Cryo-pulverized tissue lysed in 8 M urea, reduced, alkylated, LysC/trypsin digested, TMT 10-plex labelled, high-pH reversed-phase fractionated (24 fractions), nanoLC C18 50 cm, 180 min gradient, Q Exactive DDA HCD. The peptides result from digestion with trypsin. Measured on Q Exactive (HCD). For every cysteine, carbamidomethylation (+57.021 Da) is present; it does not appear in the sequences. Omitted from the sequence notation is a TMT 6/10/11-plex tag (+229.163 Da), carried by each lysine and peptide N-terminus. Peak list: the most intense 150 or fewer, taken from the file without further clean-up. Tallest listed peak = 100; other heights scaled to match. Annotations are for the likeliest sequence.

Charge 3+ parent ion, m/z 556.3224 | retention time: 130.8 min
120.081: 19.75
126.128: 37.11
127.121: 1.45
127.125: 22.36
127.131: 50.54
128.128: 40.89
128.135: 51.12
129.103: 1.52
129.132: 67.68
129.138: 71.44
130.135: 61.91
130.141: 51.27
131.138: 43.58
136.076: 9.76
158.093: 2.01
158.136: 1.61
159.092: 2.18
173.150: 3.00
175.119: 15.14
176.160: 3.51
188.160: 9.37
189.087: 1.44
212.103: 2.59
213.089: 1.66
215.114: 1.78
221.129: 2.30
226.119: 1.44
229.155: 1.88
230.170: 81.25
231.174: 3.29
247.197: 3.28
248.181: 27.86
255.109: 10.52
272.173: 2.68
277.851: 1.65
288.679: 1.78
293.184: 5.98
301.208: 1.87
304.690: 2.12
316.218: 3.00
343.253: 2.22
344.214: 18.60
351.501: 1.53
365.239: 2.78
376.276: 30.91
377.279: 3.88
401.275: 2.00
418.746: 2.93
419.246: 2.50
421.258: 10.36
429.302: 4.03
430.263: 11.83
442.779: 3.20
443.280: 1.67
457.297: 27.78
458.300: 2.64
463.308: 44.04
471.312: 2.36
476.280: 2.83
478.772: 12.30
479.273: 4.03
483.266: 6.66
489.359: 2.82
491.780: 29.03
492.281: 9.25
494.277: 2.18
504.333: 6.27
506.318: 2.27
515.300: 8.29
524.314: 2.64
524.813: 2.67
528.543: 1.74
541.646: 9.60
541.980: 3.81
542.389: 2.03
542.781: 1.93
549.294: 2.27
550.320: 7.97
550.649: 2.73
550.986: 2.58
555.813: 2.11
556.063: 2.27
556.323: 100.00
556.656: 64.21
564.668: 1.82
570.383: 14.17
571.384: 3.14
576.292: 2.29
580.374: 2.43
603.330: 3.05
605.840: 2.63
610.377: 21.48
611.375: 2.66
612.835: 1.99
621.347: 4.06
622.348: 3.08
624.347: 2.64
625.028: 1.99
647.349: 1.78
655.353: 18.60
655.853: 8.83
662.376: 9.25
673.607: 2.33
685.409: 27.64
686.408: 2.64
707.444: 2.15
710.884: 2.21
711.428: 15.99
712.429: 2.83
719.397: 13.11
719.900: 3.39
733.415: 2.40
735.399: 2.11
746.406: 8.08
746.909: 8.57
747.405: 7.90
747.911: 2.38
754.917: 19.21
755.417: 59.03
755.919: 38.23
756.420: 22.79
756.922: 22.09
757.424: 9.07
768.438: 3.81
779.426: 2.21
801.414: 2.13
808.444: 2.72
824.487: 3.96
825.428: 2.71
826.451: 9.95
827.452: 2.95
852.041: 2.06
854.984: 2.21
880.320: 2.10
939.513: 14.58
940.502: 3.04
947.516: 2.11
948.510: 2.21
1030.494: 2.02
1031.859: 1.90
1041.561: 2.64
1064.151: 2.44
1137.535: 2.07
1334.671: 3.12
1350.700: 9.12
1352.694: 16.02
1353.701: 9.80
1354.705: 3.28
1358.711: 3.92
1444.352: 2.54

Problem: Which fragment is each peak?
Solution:
ion	m/z
y1 +K	376.276
y2 +S	463.308
y3 +F	610.377
y4 +T	711.428
y5 +D	826.451
y6(2+) +R	491.780
y7(2+) +D	549.294
y8(2+) +L	605.840
y9(2+) +L	662.376
b1 +N	344.214
b2 +L	457.297
b3 +L	570.383
b4 +D	685.409
b5(2+) +R	421.258
b6(2+) +D	478.772
y5-H2O	808.444
y6-NH3(2+)	483.266
b5-NH3	824.487
b6-NH3	939.513
a1	316.218
a2	429.302
a3	542.389
parent-H2O(3+)	550.320
parent(3+)	556.323
F immonium	120.081
intact tag	230.170
reporter ion	126.128
reporter ion	127.121
reporter ion	127.125
reporter ion	127.131
reporter ion	128.128
reporter ion	128.135
reporter ion	129.132
reporter ion	129.138
reporter ion	130.135
reporter ion	130.141
reporter ion	131.138
intact tag isotope	231.174
y1 isotope	377.279
b2 isotope	458.300
b6(2+) isotope	479.273
y6(2+) isotope	492.281
parent(3+) isotope	556.656
b3 isotope	571.384
y3 isotope	611.375
b4 isotope	686.408
y4 isotope	712.429
y5 isotope	827.452

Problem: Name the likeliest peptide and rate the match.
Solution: NLLDRDTFSK - 99%

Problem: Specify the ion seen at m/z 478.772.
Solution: m/z 478.772 is due to b6(2+), that is, the first 6 residues (NLLDRD), charge 2+.

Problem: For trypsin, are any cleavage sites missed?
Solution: 1 skipped, after R5.

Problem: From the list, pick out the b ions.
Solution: b1, b2, b3, b4, b5 and b6.